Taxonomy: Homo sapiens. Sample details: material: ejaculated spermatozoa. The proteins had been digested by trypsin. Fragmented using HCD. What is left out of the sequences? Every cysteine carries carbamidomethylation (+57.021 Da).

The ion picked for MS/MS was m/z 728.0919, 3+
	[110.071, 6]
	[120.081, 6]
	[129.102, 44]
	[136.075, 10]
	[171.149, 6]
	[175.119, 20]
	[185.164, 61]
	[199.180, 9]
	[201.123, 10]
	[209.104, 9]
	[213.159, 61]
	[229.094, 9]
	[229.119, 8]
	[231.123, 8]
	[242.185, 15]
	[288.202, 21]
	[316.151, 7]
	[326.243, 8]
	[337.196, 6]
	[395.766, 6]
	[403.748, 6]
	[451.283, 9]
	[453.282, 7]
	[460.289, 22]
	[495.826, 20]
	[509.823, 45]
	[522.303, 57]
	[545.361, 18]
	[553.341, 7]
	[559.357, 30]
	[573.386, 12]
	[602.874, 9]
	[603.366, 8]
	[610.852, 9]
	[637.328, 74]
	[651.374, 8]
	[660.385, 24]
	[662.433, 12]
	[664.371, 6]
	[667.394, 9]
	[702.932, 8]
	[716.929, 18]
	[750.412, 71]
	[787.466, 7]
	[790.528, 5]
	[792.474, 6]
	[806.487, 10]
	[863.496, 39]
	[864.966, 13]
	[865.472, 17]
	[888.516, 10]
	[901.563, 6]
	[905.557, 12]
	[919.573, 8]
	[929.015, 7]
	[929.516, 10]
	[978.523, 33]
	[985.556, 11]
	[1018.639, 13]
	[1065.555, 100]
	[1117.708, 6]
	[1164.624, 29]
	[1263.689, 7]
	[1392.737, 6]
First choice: VLLKHAKEVVSDLIDSFLR
Reliability: very strong, 99%
Mods: none; Chemical formula: C100H168N26O28; Mass error: +0.8 ppm; Backbone bonds with an ion: 15 of 18; Protein match: A-kinase anchor protein 3 (AKAP3, O75969); Species: Homo sapiens; Order taken from the database: V1-L2, H5-A6, S16-F17
Fragment assignments: 1065.555 y9, 637.328 y5, 750.412 y6, 213.159 b2, 185.164 a2, 522.303 y4, 509.823 b9²⁺, 863.496 y7, 978.523 y8, 559.357 b10²⁺, 1164.624 y10, 660.385 b12²⁺, 460.289 b8²⁺, 288.202 y2, 175.119 y1, 716.929 b13²⁺, 865.472 y15²⁺ 13C, 242.185 int LK, 864.966 y15²⁺, 1018.639 b9, 573.386 b5-H2O, 662.433 b6, 985.556 y17²⁺, 201.123 int EV-CO, 929.516 y16²⁺ 13C, 451.283 b8-H2O²⁺, 602.874 b11²⁺, 209.104 int HA, 919.573 b8, 326.243 b3, 229.119 int EV, 316.151 int SDL, 929.015 y16²⁺, 1263.689 y11, 337.196 int KHA, 395.766 b7²⁺, 120.081 imm F, 110.071 imm H, 1117.708 b10, 1392.737 y12, 901.563 b8-H2O, 790.528 b7